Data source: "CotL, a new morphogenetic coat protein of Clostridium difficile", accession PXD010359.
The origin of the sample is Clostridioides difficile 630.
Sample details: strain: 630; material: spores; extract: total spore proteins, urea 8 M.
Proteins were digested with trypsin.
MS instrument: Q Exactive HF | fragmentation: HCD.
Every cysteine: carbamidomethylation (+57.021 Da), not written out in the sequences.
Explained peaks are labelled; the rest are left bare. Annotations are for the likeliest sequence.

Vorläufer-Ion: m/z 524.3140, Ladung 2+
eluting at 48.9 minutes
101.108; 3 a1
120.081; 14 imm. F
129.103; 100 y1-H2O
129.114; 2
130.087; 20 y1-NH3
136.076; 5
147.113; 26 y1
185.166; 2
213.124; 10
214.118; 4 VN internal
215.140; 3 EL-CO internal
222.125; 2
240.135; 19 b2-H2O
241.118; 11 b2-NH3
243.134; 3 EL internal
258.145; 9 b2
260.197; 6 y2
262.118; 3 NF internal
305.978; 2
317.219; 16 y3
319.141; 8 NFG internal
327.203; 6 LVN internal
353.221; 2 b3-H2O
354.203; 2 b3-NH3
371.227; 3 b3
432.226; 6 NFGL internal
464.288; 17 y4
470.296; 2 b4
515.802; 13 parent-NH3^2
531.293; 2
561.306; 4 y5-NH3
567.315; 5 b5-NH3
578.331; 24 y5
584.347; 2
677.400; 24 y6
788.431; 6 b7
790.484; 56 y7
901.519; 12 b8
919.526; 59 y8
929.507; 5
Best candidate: KELVNFGLK
How sure: secure
Other possibilities: none
Calculated monoisotopic mass: 1046.6124 Da | Intensity explained: 94% | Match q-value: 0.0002 | From protein: 4-hydroxy-tetrahydrodipicolinate synthase (dapA3, Q17ZX0) | Location: 284-292 | Taxon: Clostridioides difficile | Neutral mass: 1046.613 Da | Order not fixed by the main ion series: none